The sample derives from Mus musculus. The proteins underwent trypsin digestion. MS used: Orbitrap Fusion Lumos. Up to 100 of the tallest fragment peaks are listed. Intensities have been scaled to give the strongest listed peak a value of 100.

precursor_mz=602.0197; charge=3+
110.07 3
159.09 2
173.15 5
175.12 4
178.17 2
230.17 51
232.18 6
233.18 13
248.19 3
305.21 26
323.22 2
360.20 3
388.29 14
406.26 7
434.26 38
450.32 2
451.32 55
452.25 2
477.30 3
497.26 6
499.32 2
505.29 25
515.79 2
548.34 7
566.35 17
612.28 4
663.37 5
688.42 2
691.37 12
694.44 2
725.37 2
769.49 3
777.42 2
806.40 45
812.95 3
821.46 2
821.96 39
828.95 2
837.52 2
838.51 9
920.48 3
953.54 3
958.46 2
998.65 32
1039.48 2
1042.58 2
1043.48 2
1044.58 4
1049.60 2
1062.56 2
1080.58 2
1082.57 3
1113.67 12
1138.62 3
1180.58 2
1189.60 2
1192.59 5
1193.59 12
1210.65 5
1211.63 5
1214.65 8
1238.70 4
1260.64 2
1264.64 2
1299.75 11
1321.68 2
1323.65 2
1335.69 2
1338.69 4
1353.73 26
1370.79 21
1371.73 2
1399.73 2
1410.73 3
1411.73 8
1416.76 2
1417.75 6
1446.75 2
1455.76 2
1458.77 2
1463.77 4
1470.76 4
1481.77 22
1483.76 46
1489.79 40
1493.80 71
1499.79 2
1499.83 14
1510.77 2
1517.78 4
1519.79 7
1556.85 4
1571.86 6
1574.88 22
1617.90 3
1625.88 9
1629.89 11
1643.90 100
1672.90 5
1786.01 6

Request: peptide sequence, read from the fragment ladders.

Precursor m/z 602.0197 at 3+ works out to 1803.037 Da neutral mass.

y ions read from the C-terminal end; the starting point is water plus a proton (19.018):
y1 451.32: +432.30 = K(+304.21)
y2 566.35: +115.03 = D
y3 998.65: +432.30 = K(+304.21)
y4 1113.67: +115.02 = D
y5 1299.75: +186.08 = W
y6 1370.79: +71.04 = A
Mass difference, last y ion to MH+: 433.25 = E with the terminal +304.21

Series: b; read from: N-terminus; start: a proton (1.007):
b1 434.26: +433.25 = E with the terminal +304.21
b2 505.29: +71.03 = A
b3 691.37: +186.08 = W
b4 806.40: +115.03 = D
b5 1238.70: +432.30 = K(+304.21)
b6 1353.73: +115.03 = D
What remains between the final b ion and the whole peptide (MH+, less water)? 432.30 = K(+304.21)

The matching sequence is [TMTpro]-EAWDK[TMTpro]DK[TMTpro], which has a calculated mass of 1803.035 Da.

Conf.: 0.99
Identified fragments:
| m/z | ion |
|---|---|
| 159.09 | imm(W) |
| 305.21 | intact tag |
| 406.26 | a1 |
| 434.26 | b1 |
| 451.32 | y1 |
| 477.30 | a2 |
| 505.29 | b2 |
| 548.34 | y2-H2O |
| 566.35 | y2 |
| 663.37 | a3 |
| 691.37 | b3 |
| 806.40 | b4 |
| 998.65 | y3 |
| 1113.67 | y4 |
| 1238.70 | b5 |
| 1299.75 | y5 |
| 1353.73 | b6 |
| 1370.79 | y6 |